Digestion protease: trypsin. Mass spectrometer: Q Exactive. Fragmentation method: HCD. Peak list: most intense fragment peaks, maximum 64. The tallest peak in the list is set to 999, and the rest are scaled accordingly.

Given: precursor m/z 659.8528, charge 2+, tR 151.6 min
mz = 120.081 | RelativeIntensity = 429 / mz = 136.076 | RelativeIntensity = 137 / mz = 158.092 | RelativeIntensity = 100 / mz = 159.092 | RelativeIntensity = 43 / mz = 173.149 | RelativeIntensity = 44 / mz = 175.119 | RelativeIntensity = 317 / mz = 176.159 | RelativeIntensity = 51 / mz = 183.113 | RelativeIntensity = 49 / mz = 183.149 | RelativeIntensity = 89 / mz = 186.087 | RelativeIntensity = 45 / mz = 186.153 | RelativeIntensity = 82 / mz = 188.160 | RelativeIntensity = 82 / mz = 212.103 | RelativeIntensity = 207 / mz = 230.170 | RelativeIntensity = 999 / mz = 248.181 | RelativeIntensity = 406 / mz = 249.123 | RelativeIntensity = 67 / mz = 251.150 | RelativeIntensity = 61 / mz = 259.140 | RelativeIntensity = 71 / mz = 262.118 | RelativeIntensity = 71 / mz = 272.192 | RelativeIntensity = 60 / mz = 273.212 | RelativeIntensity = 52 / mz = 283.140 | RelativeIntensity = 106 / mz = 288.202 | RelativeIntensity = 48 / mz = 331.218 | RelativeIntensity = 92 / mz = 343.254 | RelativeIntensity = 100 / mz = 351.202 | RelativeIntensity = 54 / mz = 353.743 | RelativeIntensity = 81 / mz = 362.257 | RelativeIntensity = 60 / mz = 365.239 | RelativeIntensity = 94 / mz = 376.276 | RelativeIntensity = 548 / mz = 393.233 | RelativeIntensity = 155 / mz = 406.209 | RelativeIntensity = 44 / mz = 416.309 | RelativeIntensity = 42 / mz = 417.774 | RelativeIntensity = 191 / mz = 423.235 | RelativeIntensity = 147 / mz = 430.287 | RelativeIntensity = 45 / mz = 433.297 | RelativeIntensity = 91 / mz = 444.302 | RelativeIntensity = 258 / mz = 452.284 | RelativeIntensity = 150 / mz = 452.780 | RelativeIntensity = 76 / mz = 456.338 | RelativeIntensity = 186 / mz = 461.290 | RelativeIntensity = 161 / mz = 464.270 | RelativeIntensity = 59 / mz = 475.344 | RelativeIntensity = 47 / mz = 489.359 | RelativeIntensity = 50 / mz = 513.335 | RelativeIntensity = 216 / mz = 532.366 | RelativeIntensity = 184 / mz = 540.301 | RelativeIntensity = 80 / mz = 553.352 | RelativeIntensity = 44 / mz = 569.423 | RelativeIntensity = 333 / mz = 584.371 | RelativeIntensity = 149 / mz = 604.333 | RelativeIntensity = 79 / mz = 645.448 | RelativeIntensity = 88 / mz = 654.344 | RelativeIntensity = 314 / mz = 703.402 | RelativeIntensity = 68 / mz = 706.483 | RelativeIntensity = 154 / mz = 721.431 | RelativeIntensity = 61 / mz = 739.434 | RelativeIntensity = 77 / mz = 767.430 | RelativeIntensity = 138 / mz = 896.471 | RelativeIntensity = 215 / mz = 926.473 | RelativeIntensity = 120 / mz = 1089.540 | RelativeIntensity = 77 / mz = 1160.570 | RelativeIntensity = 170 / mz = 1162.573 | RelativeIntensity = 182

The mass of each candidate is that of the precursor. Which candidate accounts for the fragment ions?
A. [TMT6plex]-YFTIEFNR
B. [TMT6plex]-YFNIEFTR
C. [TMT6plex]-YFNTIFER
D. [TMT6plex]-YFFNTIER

Answer: B ([TMT6plex]-YFNIEFTR). Matched b and y ions: 5 for A, 8 for B, 5 for C and 4 for D.

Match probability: 0.98
Explained peaks:
imm(F): 120.081
imm(Y): 136.076
y1-NH3: 158.092
y1: 175.119
tag ion: 230.170
y2-NH3: 259.140
a1: 365.239
b1: 393.233
y3-NH3: 406.209
y3: 423.235
b2: 540.301
b3: 654.344
a4: 739.434
b4: 767.430
b5: 896.471
y7: 926.473